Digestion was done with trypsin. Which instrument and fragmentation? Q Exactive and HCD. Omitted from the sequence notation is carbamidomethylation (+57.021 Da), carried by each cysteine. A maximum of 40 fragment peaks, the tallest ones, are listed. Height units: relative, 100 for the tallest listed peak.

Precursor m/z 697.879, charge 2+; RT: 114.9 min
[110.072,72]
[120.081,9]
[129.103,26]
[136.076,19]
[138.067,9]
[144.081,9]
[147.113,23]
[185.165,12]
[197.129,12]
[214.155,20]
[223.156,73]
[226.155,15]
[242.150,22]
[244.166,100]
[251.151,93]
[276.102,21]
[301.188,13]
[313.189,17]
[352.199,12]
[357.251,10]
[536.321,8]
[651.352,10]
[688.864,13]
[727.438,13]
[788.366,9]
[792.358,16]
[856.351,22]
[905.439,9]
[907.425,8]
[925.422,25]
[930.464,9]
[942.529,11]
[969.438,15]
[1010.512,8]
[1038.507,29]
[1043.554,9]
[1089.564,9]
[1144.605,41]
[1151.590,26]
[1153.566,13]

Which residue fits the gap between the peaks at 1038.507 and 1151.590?
The spacing comes out at 113.083. That corresponds to leucine or isoleucine (L/I), residue mass 113.084.

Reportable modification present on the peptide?
Negative.

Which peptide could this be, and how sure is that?
HLTLADCNLLPK
P(correct): 0.99
Could also be: nothing close

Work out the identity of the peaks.
110.072  imm. H
129.103  y1-H2O
147.113  y1
223.156  a2
226.155  y2-H2O
244.166  y2
251.151  b2
352.199  b3
357.251  y3
536.321  b5
651.352  b6
925.422  b8
1010.512  a9
1038.507  b9
1043.554  y9
1144.605  y10
1151.590  b10

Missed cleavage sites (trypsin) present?
The peptide contains none.

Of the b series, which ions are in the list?
b2, b3, b5, b6, b8, b9 and b10.

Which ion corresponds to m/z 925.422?
Peak at m/z 925.422, assigned b8: the first 8 residues (HLTLADCN), charge 1+.